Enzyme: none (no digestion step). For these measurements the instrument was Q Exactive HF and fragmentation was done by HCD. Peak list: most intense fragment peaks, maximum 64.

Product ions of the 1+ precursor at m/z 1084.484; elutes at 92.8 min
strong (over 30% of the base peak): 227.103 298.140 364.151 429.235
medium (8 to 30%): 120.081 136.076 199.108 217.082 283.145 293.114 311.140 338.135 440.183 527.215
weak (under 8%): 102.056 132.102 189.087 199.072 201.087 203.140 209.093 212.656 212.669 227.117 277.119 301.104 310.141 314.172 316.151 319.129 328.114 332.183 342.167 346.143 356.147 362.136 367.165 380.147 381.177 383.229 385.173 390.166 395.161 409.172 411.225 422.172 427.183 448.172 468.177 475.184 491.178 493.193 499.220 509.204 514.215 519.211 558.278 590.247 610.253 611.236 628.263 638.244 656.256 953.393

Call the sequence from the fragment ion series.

From precursor m/z 1084.484 and charge 1+, the neutral mass comes to 1083.477 Da.

y ions: C-terminus first, starting mass water plus a proton (19.018):
y1 132.102: +113.084 = L/I
y2 203.140: +71.038 = A
y3 332.183: +129.043 = E
y4 429.235: +97.052 = P
y5 558.278: +129.043 = E
Mass difference, last y ion to MH+: 526.21 = residues not identified by this step

b ions read from the N-terminal end; the starting point is a proton (1.007):
b2 217.082: +216.075 = tentatively C + L/I, or D + T, or E + S, order unknown
b3 364.151: +147.069 = F
b4 527.215: +163.064 = Y
b5 656.256: +129.041 = E
b 953.393: +297.137 = residues not identified by this step
From the last b ion to the whole peptide (MH+ - H2O): 113.08 = L/I

What the steps support is [gap 216.075]FYEPEAL; they leave the rest open. I and L are not distinguished.

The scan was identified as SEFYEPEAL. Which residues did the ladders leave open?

Gap 216.075 -> SE (216.075)
Total: 1083.476 Da calculated, 1083.477 Da from the precursor.

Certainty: confident
Assigned peaks:
m/z 102.056: imm(E)
m/z 120.081: imm(F)
m/z 132.102: y1
m/z 136.076: imm(Y)
m/z 189.087: a2
m/z 199.108: internal EP-CO
m/z 201.087: internal EA
m/z 203.140: y2
m/z 209.093: internal EP-H2O
m/z 217.082: b2
m/z 227.103: internal EP
m/z 277.119: internal EF
m/z 283.145: internal FY-CO
m/z 293.114: internal YE
m/z 298.140: internal PEA
m/z 311.140: internal FY
m/z 314.172: y3-H2O
m/z 332.183: y3
m/z 338.135: internal EPE-H2O
m/z 356.147: internal EPE
m/z 364.151: b3
m/z 390.166: internal YEP
m/z 411.225: y4-H2O
m/z 422.172: internal EFY-H2O
m/z 427.183: internal EPEA
m/z 429.235: y4
m/z 440.183: internal EFY
m/z 499.220: a4
m/z 509.204: b4-H2O
m/z 519.211: internal YEPE
m/z 527.215: b4
m/z 558.278: y5
m/z 628.263: a5
m/z 638.244: b5-H2O
m/z 656.256: b5
m/z 953.393: b8